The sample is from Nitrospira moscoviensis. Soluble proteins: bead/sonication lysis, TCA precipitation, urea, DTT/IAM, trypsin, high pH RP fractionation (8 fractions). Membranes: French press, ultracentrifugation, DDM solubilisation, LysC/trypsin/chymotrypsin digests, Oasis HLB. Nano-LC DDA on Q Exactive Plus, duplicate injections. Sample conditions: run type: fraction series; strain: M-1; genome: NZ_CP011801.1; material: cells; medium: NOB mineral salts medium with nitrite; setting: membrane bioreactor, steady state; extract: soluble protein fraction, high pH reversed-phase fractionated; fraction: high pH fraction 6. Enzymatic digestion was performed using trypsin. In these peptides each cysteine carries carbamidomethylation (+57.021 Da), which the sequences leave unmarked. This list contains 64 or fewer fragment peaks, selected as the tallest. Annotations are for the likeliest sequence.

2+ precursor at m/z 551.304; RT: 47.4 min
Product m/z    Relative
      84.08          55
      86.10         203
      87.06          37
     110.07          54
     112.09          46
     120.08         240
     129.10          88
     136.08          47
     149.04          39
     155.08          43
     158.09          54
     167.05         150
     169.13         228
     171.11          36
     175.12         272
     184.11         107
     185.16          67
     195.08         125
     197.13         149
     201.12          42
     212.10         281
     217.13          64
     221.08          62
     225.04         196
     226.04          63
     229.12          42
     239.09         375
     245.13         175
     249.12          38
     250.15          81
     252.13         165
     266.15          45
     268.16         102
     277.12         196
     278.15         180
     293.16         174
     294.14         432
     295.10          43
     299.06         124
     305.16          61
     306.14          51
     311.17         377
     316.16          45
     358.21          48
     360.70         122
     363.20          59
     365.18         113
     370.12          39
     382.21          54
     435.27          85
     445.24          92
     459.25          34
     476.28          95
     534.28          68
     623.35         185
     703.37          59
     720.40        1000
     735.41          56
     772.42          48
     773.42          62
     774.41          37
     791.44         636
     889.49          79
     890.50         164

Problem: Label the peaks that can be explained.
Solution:
y1: 175.12
y3: 363.20
y4: 476.28
y5: 623.35
y6: 720.40
y6++: 360.70
y7: 791.44
y8: 890.50
b2: 212.10
b3: 311.17
b4: 382.21
y1-NH3: 158.09
y2-NH3: 245.13
y4-NH3: 459.25
y6-NH3: 703.37
y7-H2O: 773.42
y7-NH3: 774.41
b2-NH3: 195.08
b3-H2O: 293.16
b3-NH3: 294.14
b4-NH3: 365.18
a1: 87.06
a2: 184.11
int PV-CO: 169.13
int VA: 171.11
int PV: 197.13
int PVA: 268.16
int APF: 316.16
int PFI: 358.21
imm L/I: 86.10
imm R-NH3: 112.09
imm F: 120.08

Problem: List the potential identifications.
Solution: NPVAPFITSR
Conf.: 99%

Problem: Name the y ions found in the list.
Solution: y1, y3, y4, y5, y6, y7 and y8.